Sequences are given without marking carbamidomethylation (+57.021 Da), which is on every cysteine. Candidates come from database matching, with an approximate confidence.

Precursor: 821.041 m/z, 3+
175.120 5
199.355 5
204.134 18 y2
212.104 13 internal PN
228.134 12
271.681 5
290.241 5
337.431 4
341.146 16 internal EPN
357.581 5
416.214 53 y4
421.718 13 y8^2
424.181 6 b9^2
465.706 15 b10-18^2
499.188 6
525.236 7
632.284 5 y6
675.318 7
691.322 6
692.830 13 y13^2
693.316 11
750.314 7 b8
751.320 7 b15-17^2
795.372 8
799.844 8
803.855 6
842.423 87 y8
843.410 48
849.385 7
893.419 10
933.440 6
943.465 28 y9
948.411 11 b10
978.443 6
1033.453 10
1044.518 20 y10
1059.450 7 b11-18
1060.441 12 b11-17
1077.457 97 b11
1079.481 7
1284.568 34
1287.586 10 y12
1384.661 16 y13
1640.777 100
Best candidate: TPNHEGGGPTEPNETTPLTDPDGK (confidence 0.90)
Mods: none
Molecular formula: C102H157N29O42
Monoisotopic mass: 2460.1041 Da
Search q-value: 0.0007
Protein: Neural cell adhesion molecule 1a isoform X5 (ncam1a, A0AB32TEF7)
Protein's organism: Danio rerio
Order not shown by the fragments: T1-G8, N13-E14, P17-L18, T19-D20, P21-D22, G23-K24

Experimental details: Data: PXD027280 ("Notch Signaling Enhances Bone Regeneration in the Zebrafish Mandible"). Species: Danio rerio. Digestion: trypsin. Spectra from Q Exactive HF. Where isotope peaks gave a fragment's charge, it was converted to its singly charged m/z.